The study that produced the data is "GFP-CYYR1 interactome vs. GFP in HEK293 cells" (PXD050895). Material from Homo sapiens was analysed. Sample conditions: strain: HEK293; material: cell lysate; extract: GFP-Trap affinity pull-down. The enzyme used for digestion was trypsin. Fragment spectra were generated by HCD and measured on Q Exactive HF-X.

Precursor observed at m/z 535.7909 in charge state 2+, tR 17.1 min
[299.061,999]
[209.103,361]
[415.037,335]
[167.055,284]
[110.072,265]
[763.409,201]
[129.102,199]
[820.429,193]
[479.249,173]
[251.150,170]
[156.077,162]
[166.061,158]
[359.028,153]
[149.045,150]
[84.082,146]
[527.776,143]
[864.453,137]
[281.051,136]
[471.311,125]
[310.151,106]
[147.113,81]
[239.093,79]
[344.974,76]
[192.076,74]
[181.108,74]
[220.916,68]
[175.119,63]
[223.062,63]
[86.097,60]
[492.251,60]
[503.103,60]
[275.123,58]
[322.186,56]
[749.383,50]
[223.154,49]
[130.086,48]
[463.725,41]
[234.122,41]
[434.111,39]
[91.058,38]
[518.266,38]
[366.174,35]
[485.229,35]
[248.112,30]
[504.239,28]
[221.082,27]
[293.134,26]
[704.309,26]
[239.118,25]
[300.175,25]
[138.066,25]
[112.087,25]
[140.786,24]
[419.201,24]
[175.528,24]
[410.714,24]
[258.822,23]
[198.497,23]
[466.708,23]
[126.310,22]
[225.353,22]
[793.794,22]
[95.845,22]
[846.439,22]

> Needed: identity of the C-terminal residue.
R, that is, arginine.

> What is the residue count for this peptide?
It has 9 residues.

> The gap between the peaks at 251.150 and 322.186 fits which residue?
The gap is 71.036, which matches alanine (A), residue mass 71.037.

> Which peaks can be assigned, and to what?
y1 +R 175.119
y6 749.383
y7 +A 820.429
y7(2+) 410.714
y8(2+) +H 479.249
b2 +IH 251.150
b3 +A 322.186
a2 223.154
immonium K-NH3 84.082
immonium L/I 86.097
immonium H 110.072
immonium R-NH3 112.087

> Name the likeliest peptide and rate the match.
{"IHAGEKPYR": 0.90}

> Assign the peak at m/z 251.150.
The peak at m/z 251.150 belongs to b2, i.e. the first 2 residues (IH), charge 1+.